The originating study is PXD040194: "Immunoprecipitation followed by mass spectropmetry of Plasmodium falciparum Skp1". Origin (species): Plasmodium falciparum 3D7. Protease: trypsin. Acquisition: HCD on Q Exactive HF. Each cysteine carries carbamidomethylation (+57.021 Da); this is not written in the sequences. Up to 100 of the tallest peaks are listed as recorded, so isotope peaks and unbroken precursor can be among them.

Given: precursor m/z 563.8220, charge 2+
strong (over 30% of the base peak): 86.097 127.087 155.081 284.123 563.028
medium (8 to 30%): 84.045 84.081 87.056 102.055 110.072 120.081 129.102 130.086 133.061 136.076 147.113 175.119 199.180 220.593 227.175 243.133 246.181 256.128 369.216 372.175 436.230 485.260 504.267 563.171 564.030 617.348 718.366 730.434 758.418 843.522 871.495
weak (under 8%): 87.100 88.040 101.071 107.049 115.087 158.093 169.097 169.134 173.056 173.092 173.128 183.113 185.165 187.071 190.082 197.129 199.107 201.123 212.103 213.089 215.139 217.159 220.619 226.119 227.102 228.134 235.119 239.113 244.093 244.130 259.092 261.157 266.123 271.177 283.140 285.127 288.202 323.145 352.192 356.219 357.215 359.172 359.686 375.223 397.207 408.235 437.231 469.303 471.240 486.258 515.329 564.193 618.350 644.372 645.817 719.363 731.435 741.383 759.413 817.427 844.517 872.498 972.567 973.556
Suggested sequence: GPEIIIEEVK (prob. 0.99)
Modified residues: none
Molecular formula: C51H87N11O17
Monoisotopic mass: 1125.6281 Da
Explained intensity: 48%
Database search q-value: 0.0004
Precursor neutral mass: 1125.629 Da
Residues the ladder does not order: G1-P2
Marked peaks:
immonium E-H2O	84.045
immonium K-NH3	84.081
immonium L/I	86.097
immonium L/I 13C	87.100
immonium E	102.055
a2	127.087
y1-H2O	129.102
y1-NH3	130.086
y1	147.113
b2	155.081
y2	246.181
a3	256.128
b3	284.123
b3 13C	285.127
internal-EII	356.219
y3-H2O	357.215
a4	369.216
internal-IEE	372.175
y3	375.223
b4	397.207
internal-EIII	469.303
internal-IIEE	485.260
y4-H2O	486.258
y4	504.267
y5	617.348
y5 13C	618.350
y6	730.434
y6 13C	731.435
y7	843.522
y7 13C	844.517
y8	972.567